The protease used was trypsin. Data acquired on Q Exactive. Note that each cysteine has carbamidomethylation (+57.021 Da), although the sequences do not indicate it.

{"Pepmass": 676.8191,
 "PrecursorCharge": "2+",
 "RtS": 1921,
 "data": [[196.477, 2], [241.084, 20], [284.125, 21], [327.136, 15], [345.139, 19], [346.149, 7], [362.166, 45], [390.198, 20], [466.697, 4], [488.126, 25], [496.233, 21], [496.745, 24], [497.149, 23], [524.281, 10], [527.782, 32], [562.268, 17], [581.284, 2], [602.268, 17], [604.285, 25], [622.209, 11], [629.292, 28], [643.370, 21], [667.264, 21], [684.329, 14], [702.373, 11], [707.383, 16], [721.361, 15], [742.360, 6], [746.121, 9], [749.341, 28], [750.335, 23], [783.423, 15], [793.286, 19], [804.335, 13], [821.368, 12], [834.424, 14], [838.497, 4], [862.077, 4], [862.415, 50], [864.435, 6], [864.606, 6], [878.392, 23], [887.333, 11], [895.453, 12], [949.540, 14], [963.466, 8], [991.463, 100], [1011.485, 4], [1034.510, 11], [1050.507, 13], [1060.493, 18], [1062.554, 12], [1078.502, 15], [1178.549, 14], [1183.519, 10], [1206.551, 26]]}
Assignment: GICRDFLESQQ, 99%
Mods: only the fixed ones
Elemental formula: C56H89N17O20S
Theoretical neutral mass: 1351.6190 Da
Backbone bonds with an ion: 6 of 10
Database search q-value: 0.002
Precursor neutral mass: 1351.624 Da
Stretches of unproven order: G1-D5
Peak annotations:
y3-NH3 345.14
y3 362.17
int FLE 390.20
b8^2 496.23
b5 602.27
y5 604.29
b6 749.34
a7 834.42
b7 862.42
a8 963.47
b8 991.46
b9-H2O 1060.49
b9 1078.50
a10 1178.55
b10 1206.55